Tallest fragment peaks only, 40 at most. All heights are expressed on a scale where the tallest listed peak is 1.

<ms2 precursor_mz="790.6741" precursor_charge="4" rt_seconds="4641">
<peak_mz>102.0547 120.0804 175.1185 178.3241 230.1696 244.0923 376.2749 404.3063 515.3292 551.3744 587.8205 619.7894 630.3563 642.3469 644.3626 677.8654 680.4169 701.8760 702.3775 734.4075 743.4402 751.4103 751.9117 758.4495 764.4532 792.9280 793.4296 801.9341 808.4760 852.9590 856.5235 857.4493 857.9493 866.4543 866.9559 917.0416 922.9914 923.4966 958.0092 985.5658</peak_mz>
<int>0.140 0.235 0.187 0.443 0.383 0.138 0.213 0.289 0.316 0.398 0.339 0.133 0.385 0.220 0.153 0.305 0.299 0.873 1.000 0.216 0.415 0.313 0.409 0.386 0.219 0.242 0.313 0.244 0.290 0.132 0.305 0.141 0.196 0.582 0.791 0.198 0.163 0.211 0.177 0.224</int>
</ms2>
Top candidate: [TMT6plex]-LEDK[TMT6plex]DDLDVTELSNEELLDQLVR
Certainty: 99%
PTMs: a TMT 6/10/11-plex tag on the N-terminus and a TMT 6/10/11-plex tag on K4
Elemental formula: C130[13C]8H229N31[15N]2O50
Calculated mass: 3158.6600 Da
Bonds covered: 13 of 22
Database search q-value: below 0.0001
Species: Mus musculus
Measured neutral mass: 3158.667 Da
Order not fixed by the main ion series: L1-D6, S13-E15, Q20-V22
Peaks accounted for: y1 at 175.12; y4 at 515.33; y5 at 630.36; y6 at 743.44; y7 at 856.52; y8 at 985.57; b6^2+ at 587.82; b7^2+ at 644.36; b8^2+ at 701.88; b9^2+ at 751.41; b10^2+ at 801.93; b11^2+ at 866.45; b12^2+ at 922.99; b10-H2O^2+ at 792.93; b11-H2O^2+ at 857.45; b11-NH3^2+ at 857.95; internal NE at 244.09; imm. E at 102.05; intact tag at 230.17; b8^2+ isotope at 702.38; b9^2+ isotope at 751.91; b10-H2O^2+ isotope at 793.43; b11^2+ isotope at 866.96; b12^2+ isotope at 923.50

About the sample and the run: Sample origin: Mus musculus. The study asks how the natural compound Corylin delays aging in mice, using proteome, phosphoproteome and lysine acetylome profiling of quadriceps, kidney and liver from male and female mice. Young, aged, and aged Corylin-treated mice are compared, with samples multiplexed by TMT 10-plex labeling alongside a pooled reference channel. These runs are the phosphoproteome part. Conditions of this sample: strain: C57BL/6J; material: quadriceps muscle; extract: TiO2 phosphopeptide enrichment (acetyl-lysine flow-through); sex: female; mixed groups: young, aged, aged + Corylin, pooled reference. Digestion enzyme: trypsin. Acquisition was done on Orbitrap Fusion Lumos.